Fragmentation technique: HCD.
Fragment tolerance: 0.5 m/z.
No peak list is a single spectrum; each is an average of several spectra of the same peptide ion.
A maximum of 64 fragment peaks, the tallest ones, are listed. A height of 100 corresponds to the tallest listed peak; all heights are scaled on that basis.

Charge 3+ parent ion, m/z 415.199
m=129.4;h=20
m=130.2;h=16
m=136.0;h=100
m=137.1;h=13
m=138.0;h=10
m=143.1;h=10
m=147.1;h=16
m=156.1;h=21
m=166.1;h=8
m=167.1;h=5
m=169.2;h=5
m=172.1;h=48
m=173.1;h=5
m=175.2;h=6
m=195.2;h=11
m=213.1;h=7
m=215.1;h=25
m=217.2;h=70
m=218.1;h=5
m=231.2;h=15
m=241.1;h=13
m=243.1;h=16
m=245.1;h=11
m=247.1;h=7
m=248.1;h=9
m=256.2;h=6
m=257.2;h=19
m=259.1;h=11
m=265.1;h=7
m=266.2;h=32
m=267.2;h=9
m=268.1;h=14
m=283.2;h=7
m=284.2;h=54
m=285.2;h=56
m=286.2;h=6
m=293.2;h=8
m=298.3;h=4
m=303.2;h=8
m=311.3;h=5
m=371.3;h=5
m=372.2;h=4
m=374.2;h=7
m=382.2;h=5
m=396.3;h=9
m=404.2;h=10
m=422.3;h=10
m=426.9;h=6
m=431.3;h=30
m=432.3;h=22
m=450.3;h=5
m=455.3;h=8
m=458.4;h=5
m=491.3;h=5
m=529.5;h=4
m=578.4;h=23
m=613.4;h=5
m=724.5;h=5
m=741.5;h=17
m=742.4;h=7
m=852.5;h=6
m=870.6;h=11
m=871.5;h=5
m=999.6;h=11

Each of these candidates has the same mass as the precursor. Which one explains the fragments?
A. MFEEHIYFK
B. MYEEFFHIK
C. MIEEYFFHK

C

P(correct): 99%
Labelled peaks: y1-NH3 (130.2); immonium Y (136.0); y1 (147.1); a2 (217.2); b4-H2O^2 (243.1); b2 (245.1); y5^3 (248.1); y2-H2O (266.2); y2 (284.2); y5^2 (371.3); b3 (374.2); y3 (431.3); y7-H2O^2 (491.3); y4 (578.4); y5 (741.5); y5+i (742.4); y6-H2O (852.5); y6 (870.6); y6+i (871.5); y7 (999.6)